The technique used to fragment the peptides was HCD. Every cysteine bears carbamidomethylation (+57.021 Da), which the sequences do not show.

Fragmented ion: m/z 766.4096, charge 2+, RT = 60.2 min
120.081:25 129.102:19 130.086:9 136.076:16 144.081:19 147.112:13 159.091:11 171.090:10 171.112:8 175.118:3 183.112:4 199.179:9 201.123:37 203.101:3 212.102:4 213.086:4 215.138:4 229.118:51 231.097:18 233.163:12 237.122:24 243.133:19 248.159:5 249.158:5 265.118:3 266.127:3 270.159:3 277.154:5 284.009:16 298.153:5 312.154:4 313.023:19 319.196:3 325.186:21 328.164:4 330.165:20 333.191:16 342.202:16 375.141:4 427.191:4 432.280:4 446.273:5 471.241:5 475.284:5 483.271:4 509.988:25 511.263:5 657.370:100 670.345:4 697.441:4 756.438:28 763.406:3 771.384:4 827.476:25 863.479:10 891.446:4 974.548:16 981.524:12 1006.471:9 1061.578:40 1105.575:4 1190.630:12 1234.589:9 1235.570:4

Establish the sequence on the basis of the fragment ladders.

The precursor appears at m/z 766.4096 with charge 2+; its neutral mass is 1530.805 Da.

y series, reading in from the C-terminus, initial value water plus a proton (19.018):
y1 147.112: +128.094 = K
y2 333.191: +186.079 = W
y3 446.273: +113.082 = L/I
y5 657.370: +211.097 = tentatively N + P, order unknown
y6 756.438: +99.068 = V
y7 827.476: +71.038 = A
y8 974.548: +147.072 = F
y9 1061.578: +87.030 = S
y10 1190.630: +129.052 = E
Difference between MH+ and the last y ion: 341.18 = a stretch that the mass alone does not identify

The b ladder begins at 1.007 (a proton) and is read from the N-terminus:
b2 229.118: +228.111 = tentatively D + L/I, or E + V, or M + P, order unknown
b3 342.202: +113.084 = L/I
b4 471.241: +129.039 = E

From these steps alone: [228.111 Da]LESFAV[211.097 Da]LWK. L stands for leucine or isoleucine, which have the same mass.

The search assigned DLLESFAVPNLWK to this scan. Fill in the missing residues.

228.111 = DL (calculated 228.111)
211.097 = PN (calculated 211.096)
Total: 1530.808 Da calculated, 1530.805 Da from the precursor.

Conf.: 0.99
Labelled peaks: 120.081 = F immonium, 129.102 = y1-H2O, 130.086 = y1-NH3, 147.112 = y1, 159.091 = W immonium, 171.112 = internal AV, 201.123 = a2, 212.102 = internal PN, 215.138 = internal LE-CO, 229.118 = b2, 243.133 = internal LE, 312.154 = internal LES-H2O, 325.186 = internal PNL, 330.165 = internal LES, 333.191 = y2, 342.202 = b3, 446.273 = y3, 471.241 = b4, 511.263 = internal PNLW, 657.370 = y5, 756.438 = y6, 827.476 = y7, 974.548 = y8, 1061.578 = y9, 1190.630 = y10